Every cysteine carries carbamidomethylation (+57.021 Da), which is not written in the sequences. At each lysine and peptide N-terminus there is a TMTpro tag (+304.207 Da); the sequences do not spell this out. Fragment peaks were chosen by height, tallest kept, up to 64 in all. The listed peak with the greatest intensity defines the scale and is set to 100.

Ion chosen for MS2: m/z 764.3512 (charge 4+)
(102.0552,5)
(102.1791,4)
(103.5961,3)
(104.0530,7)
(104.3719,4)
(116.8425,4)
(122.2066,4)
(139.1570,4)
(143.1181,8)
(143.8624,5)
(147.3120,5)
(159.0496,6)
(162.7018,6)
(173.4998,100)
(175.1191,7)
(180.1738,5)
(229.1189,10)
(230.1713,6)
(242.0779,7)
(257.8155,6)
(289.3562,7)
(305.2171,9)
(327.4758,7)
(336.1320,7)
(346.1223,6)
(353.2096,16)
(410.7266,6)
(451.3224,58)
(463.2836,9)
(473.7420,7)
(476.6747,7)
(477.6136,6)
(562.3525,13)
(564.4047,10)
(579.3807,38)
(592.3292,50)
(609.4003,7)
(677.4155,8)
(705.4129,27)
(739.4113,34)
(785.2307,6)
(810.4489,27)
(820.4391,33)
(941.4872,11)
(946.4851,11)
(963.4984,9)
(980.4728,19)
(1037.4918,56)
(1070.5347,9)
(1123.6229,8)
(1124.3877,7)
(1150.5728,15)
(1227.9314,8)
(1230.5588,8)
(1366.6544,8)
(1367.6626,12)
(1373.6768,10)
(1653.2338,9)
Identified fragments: 451.32 [y1 +K], 579.38 [y2 +Q], 739.41 [y3 +C], 810.45 [y4 +A], 941.49 [y5 +M], 1070.53 [y6 +E], 463.28 [b2 +GT], 592.33 [b3 +E], 705.41 [b4 +L], 820.44 [b5 +D], 980.47 [b6 +C], 1037.49 [b7 +G], 1150.57 [b8 +I], 562.35 [y2-NH3], 677.42 [a4], 229.12 [internal-LD], 102.06 [imm(E)], 104.05 [imm(M)], 305.22 [cleaved tag]
Match: GTELDCGIETDSGTDEEMACQK
Confidence: high, 99%
Monoisotopic mass: 3053.3761 Da | Error: -0.1 ppm | Share of listed intensity explained: 54% | Cleavages seen: 13 of 21 | Protein match: Caspase-3 (Casp3, P70677) | Precursor neutral mass: 3053.376 Da

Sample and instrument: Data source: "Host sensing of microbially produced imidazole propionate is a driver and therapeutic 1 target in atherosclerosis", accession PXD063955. Sample source (organism): Mus musculus. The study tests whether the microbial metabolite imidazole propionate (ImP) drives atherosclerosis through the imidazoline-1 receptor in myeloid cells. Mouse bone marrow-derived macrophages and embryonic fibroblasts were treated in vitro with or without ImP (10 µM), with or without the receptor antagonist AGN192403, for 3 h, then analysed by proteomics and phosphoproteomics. Enzyme: trypsin. The instrument in this experiment was Orbitrap Fusion; ions were fragmented by HCD.